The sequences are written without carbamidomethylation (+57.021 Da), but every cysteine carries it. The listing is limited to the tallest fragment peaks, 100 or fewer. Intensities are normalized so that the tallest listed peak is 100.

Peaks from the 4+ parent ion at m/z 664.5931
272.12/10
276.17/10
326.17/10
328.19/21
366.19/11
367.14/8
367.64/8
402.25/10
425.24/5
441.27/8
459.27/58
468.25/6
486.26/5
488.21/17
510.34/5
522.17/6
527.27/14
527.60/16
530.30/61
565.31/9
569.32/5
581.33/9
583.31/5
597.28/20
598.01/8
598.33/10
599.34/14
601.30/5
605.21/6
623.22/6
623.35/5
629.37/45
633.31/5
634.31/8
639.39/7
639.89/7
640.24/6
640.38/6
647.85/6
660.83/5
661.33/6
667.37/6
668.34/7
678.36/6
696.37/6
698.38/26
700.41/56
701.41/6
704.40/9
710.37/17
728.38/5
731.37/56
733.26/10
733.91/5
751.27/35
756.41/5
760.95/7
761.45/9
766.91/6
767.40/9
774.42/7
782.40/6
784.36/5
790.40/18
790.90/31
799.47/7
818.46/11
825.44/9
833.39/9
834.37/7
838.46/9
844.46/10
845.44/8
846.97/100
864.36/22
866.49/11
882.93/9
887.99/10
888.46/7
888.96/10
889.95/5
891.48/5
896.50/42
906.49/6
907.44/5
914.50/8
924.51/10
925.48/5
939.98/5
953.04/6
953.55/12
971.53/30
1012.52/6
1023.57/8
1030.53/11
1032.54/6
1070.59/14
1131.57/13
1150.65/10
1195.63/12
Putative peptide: AGDMM[Oxidation]TQIVGDLEKGQVNLEHIIK (uncertain, 60%) / AGDM[Oxidation]MTQIVGDLEKGQVNLEHIIK (uncertain, 40%)
The site of the modification is ambiguous.
Protein: Type III secretion apparatus protein, YscI/HrpB family (MXAN_2438, Q1D9L5) | Protein's organism: Myxococcus xanthus | Observed mass: 2654.343 Da
Assignments, taking the likeliest candidate: 510.34 y4 | 639.39 y5 | 1150.65 y10 | 639.89 y11(2+) | 704.40 y12(2+) | 760.95 y13(2+) | 818.46 y14(2+) | 846.97 y15(2+) | 896.50 y16(2+) | 598.01 y16(3+) | 953.04 y17(2+) | 522.17 b5 | 623.22 b6 | 751.27 b7 | 864.36 b8 | 425.24 y7-NH3(2+) | 838.46 y15-NH3(2+) | 887.99 y16-NH3(2+) | 605.21 b6-H2O | 733.26 b7-H2O | 272.12 int(VGD) | 486.26 int(DLEK) | 761.45 y13(2+) 13C | 953.55 y17(2+) 13C
Probably co-isolated: VDLLSAPEVVGDVAVAGGVAR/3 at m/z 665.37, with 328.19 b3 | 402.25 y4 | 459.27 y5 | 530.30 y6 | 599.34 b6 | 629.37 y7 | 700.41 y8 | 825.44 b8 | 924.51 b9 | 971.53 y11 | 1070.59 y12

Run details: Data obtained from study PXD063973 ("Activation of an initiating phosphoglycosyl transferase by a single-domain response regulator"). The biological source of the sample is Myxococcus xanthus DK 1622. Experimental condition: strain: DK1622 background; material: cells. Peptides were produced with trypsin as the protease. Acquired on Orbitrap Exploris 480 with HCD.